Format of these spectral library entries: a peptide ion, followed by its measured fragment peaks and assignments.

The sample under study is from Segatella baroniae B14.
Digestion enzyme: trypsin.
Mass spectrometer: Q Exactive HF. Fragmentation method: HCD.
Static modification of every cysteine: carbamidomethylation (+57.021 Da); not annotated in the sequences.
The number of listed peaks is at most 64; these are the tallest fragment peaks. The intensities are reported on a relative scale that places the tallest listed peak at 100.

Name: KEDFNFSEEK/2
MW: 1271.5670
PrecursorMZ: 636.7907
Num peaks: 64
101.108 7 a1
102.055 12 imm(E)
110.072 5
120.081 10 imm(F)
129.102 100 y1-H2O
130.086 22 y1-NH3
136.076 11
143.118 5
147.113 33 y1
169.133 3
171.113 9
175.119 17
187.144 4
193.097 4
195.112 4
213.123 6
215.139 4
221.092 3
222.123 4
240.134 25 b2-H2O
241.116 6 b2-NH3
243.108 3
258.145 34 b2
262.119 5 internal FN
276.155 23 y2
322.187 18
346.129 3
355.162 4 b3-H2O
356.144 6 b3-NH3
358.252 3
359.254 4
373.173 9 b3
377.144 5 internal DFN
387.187 9 y3-H2O
405.198 7 y3
492.231 25 y4
520.238 4 b4
538.264 3
617.257 9 b5-NH3
619.279 5
627.781 5 precursor-H2O++
628.277 26 precursor-NH3++
634.279 5 b5
639.298 13 y5
661.291 5
715.389 18
736.325 5
753.344 15 y6
762.339 13
764.317 5 b6-NH3
781.352 6 b6
851.350 4 b7-NH3
868.380 4 b7
875.421 9
900.409 22 y7
979.411 3 b8-H2O
980.410 5
997.424 14 b8
1004.462 9
1009.486 4
1015.438 37 y8
1103.528 3
1126.464 13 b9
1144.481 37 y9
Estimated confidence: very high, 99%

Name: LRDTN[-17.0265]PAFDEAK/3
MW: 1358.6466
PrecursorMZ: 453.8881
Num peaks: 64
120.081 88 imm(F)
129.102 100 y1-H2O
130.086 31 y1-NH3
136.076 12
141.102 13 internal PA-CO
145.097 16
147.113 41 y1
157.097 14
158.092 7
159.091 13
169.097 14 internal PA
171.149 25
175.119 14
199.144 7
200.139 8 y2-H2O
201.123 18 y2-NH3
204.134 12
214.119 13
218.150 48 y2
245.077 14 internal DE
249.087 26
253.166 19 b2-NH3
263.103 15 internal FD
270.193 9 b2
316.113 9 internal DEA
326.674 11
329.183 25 y3-H2O
334.139 8 internal AFD
345.189 8
347.193 15 y3
373.205 8
376.190 39 b7++
385.221 14 b3
389.196 71 y7++
392.145 13 internal FDE
429.187 13 y8-NH3++
431.193 9 internal PAFD
450.234 11
458.273 15 a4
459.269 18
462.219 28 y4
463.170 8
468.256 22 b4-H2O
485.284 8
486.268 38 b4
503.294 33
511.259 18
537.281 8
539.256 11
555.289 75 a5
583.284 54 b5
588.312 11
601.298 9
609.288 47 y5
680.326 50 precursor++
696.338 8
703.337 12
714.381 8
723.381 7 a7
751.375 10 b7
760.359 23
777.378 25 y7
785.416 13
899.458 13
Estimated confidence: high, 90%